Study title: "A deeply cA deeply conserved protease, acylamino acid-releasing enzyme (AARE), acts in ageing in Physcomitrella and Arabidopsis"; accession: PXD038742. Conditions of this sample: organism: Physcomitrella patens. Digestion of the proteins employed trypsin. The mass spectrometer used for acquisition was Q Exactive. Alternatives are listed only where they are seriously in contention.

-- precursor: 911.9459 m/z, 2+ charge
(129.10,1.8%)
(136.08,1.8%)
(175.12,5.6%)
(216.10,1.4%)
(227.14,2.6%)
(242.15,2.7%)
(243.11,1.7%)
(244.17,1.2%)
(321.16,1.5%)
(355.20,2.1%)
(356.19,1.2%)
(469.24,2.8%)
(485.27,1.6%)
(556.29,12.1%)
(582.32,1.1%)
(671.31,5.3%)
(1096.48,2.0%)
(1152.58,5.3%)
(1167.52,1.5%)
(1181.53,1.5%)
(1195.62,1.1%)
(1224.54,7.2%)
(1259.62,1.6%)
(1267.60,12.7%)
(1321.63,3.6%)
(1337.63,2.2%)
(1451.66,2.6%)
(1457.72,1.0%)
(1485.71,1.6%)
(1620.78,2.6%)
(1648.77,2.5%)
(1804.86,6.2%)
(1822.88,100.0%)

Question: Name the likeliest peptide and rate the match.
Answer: [+42.0106]-ALQNIGAGNRDDAFYR - very strong

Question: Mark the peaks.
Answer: [(175.12, "y1"), (556.29, "y4"), (671.31, "y5"), (227.14, "b2"), (355.20, "b3"), (469.24, "b4"), (582.32, "b5"), (1152.58, "b11"), (1267.60, "b12"), (1485.71, "b14"), (1648.77, "b15"), (321.16, "y2-NH3"), (1096.48, "y9-NH3"), (1167.52, "y10-NH3"), (1224.54, "y11-NH3"), (1337.63, "y12-NH3"), (1451.66, "y13-NH3"), (1457.72, "a14"), (1620.78, "a15"), (1822.88, "p"), (242.15, "int. IGA"), (243.11, "int. AGN"), (356.19, "int. LQN"), (136.08, "Y immonium")]

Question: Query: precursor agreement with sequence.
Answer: The mass error is +0.8 ppm, as the calculated m/z is 911.9452.